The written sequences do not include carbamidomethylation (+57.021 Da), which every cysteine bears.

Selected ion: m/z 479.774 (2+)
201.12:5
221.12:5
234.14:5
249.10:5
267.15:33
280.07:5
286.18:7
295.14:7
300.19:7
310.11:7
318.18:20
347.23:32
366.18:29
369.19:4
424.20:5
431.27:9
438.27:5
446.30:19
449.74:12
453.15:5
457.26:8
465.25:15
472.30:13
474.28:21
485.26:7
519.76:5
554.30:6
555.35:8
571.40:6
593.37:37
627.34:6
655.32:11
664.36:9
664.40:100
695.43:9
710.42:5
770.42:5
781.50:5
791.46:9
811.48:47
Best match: FFAFVLSK (confidence 0.99)
Modifications: none; Theoretical neutral mass: 957.5324 Da; Species: Mus musculus; Observed mass: 957.533 Da; Residues whose order the peaks leave open: S7-K8
Peak annotations: 201.12 [int. LS]; 234.14 [y2]; 267.15 [a2]; 295.14 [b2]; 300.19 [int. VLS]; 318.18 [int. AFV]; 347.23 [y3]; 366.18 [b3]; 431.27 [int. AFVL]; 446.30 [y4]; 465.25 [int. FAFV]; 593.37 [y5]; 664.40 [y6]; 811.48 [y7]

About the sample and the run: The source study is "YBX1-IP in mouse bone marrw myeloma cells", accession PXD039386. Sample: Mus musculus. Experimental condition: material: bone marrow myeloma cells; treatment: immunoprecipitation with anti-YBX1 antibody; extract: YBX1 immunoprecipitate, in-gel trypsin digest. Proteolysis was carried out with trypsin. Instrument and fragmentation method: Q Exactive HF, CID.